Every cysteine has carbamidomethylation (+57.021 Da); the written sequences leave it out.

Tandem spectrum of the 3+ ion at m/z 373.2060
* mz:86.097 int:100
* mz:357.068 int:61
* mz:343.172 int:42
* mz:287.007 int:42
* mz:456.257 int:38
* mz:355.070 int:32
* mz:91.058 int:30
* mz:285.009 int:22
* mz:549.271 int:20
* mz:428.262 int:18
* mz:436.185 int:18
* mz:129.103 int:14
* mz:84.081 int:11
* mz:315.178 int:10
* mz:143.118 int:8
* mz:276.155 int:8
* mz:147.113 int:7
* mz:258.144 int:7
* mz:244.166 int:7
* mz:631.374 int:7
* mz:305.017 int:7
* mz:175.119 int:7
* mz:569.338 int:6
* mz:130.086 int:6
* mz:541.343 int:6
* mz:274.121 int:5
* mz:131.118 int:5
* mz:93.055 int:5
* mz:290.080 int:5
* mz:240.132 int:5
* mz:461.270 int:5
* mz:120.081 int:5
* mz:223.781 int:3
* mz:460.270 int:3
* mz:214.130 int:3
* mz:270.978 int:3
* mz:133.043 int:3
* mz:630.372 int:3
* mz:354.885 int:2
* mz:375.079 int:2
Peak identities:
imm. K-NH3	84.08
imm. L/I	86.10
y1-H2O+	129.10
y1-NH3+	130.09
imm. C(cam)	133.04
y1+	147.11
b2+	214.13
y2-H2O+	258.14
LC internal	274.12
y2+	276.16
CE internal	290.08
a3+	315.18
b3+	343.17
a4+	428.26
y3+	436.19
b4+	456.26
a5+	541.34
y4+	549.27
b5+	569.34
Top candidate: RGELLLCEK
Confidence: 99%
Matched intensity: 55%
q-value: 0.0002
Protein: Enoyl reductase (ER) domain-containing protein (BJF96_g212, A0A2J8F1L9)
Neutral mass: 1116.596 Da

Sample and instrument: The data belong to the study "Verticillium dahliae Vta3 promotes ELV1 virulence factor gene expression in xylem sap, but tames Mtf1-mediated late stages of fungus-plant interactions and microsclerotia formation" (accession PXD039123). Source species: Verticillium dahliae JR2. Sample details: strain: JR2; material: mycelium; medium: potato dextrose medium; time: 5 days growth; extract: GFP-Trap pull-down eluate. Digestion enzyme: trypsin. Instrument of acquisition: Q Exactive HF. The software merged each recognised isotope cluster into one peak at charge 1.